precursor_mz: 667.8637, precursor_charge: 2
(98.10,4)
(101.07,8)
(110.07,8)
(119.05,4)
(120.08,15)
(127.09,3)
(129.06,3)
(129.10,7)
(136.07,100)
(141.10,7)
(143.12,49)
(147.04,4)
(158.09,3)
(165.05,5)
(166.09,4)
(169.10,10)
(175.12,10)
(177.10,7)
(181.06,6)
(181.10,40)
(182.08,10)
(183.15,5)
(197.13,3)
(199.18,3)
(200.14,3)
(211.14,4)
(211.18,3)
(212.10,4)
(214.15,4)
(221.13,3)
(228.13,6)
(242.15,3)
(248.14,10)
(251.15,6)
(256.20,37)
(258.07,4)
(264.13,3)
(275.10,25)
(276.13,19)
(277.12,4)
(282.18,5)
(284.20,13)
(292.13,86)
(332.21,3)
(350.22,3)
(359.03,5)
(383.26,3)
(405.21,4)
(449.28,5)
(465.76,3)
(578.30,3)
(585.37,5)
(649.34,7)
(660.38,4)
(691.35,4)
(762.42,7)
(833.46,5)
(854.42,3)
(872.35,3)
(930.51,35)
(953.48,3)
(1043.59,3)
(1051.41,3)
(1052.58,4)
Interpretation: YQIPALAQAGFR [99%]
Calculated monoisotopic mass: 1333.7143 Da; Precursor error: -1.1 ppm; Intensity explained: 56%; Bonds covered: 7 of 11; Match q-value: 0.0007; Measured neutral mass: 1333.713 Da; Order not fixed by the main ion series: Y1-Q2, Q8-F11
Fragment matches: Q immonium (101.07), F immonium (120.08), internal AG (129.06), Y immonium (136.07), internal PA-CO (141.10), y1-NH3 (158.09), internal PA (169.10), y1 (175.12), internal IP-CO (183.15), internal IP (211.14), internal QI-CO (214.15), internal QI (242.15), a2 (264.13), b2-NH3 (275.10), internal AGF (276.13), internal IPA (282.18), b2 (292.13), b3 (405.21), y9 2+ (465.76), y5 (578.30), y6 (649.34), y7 (762.42), y8 (833.46), y9 (930.51), y10 (1043.59)

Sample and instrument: Sample details: genotype: wild type. Enzyme used for proteolysis: trypsin. Fragmentation | HCD.